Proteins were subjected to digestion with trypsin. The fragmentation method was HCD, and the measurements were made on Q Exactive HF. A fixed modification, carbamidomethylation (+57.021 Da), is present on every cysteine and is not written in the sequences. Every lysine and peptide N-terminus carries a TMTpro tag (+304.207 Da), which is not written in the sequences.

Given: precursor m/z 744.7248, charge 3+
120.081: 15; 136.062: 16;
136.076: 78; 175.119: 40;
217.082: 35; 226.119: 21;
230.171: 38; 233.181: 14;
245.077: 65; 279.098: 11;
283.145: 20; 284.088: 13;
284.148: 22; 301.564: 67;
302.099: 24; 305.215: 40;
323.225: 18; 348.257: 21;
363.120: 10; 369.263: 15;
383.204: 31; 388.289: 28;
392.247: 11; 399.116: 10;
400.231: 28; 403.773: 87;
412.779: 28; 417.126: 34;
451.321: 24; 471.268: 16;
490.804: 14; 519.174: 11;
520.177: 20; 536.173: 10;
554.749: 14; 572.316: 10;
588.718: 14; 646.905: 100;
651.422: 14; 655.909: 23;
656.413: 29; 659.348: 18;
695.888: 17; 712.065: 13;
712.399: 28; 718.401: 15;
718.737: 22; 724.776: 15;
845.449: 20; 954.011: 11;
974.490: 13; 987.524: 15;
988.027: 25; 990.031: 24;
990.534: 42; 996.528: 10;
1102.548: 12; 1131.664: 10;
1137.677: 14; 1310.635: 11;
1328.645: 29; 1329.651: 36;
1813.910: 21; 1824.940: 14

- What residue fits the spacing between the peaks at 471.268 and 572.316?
  The residue matching the gap of 101.048 is threonine (T), residue mass 101.048.

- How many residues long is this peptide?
  Number of residues: 14.

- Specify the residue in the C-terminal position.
  The residue is arginine (R).

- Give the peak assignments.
  b2-H3PO4++ 403.773
y1 175.119
tag ion 305.215
y12 13C 1329.651
y3-NH3 383.204
y12 1328.645
y3 400.231
prec-H3PO4+++ 13C 712.399
y8 845.449
y6 659.348
y4 471.268
b1++ 369.263
prec-H3PO4+++ 712.065
y9 974.490
y10 1102.548
y12-H2O 1310.635
y5 572.316

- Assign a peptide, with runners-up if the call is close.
  1) KS(ph)PEQESVSTAPQR (confidence 99%)